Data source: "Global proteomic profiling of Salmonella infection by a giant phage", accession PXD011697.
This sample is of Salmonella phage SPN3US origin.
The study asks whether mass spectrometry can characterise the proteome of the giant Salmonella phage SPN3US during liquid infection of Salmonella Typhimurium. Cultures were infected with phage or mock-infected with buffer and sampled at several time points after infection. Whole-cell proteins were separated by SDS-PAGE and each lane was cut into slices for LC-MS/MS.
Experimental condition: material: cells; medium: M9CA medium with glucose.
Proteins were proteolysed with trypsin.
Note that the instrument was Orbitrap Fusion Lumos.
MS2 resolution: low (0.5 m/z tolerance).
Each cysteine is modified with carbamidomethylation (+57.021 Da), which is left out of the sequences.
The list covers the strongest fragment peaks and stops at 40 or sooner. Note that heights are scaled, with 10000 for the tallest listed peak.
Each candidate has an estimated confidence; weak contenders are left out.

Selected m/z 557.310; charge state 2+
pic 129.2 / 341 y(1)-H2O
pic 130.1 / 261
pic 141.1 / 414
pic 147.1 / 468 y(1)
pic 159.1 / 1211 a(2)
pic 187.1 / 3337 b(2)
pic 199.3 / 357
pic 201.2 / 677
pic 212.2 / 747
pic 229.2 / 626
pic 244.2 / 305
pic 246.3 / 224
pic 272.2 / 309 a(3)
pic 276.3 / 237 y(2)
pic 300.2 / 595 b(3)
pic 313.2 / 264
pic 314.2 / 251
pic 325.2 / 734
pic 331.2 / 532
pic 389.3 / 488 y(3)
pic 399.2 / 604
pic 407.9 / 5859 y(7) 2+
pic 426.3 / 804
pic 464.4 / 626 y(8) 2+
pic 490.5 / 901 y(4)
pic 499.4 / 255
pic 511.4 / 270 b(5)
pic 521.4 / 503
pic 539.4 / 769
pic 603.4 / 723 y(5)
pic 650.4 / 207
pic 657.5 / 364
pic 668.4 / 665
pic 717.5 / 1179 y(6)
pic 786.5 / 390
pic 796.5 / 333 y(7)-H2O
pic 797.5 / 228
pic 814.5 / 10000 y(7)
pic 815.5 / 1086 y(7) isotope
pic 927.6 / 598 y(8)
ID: GEIPNLTLEK
Estimated confidence: 0.99
Explained intensity: 74%
Backbone bonds with an ion: 8 of 9
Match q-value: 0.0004
Taxon: Salmonella phage
Observed mass: 1112.605 Da